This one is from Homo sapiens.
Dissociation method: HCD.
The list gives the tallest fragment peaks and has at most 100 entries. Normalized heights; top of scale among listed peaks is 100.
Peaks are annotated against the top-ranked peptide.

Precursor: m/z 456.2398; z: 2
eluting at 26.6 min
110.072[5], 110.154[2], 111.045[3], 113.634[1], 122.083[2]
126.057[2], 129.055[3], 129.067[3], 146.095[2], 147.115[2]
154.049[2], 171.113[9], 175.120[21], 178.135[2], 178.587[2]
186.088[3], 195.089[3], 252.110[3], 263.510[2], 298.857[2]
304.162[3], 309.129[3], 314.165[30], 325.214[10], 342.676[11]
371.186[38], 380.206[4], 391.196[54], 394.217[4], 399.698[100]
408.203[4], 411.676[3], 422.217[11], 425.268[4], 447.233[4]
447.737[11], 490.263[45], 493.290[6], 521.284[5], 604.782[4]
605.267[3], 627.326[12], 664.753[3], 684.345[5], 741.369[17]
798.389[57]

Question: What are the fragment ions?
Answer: 175.120 [y1]; 304.162 [y2]; 391.196 [y3]; 490.263 [y4]; 627.326 [y5]; 314.165 [y5++]; 684.345 [y6]; 342.676 [y6++]; 741.369 [y7]; 371.186 [y7++]; 798.389 [y8]; 399.698 [y8++]; 171.113 [b2]; 422.217 [b5]; 521.284 [b6]; 493.290 [a6]; 447.233 [prec-H2O++]; 195.089 [int. GH]; 252.110 [int. GGH]; 309.129 [int. GGGH]; 110.072 [Imm-H]

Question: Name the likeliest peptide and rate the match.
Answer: LGGGHVSER
Match probability: 99%
Other candidates: none found

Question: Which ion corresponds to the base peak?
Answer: The m/z 399.698 peak is y8++, meaning the last 8 residues (GGGHVSER), charge 2+.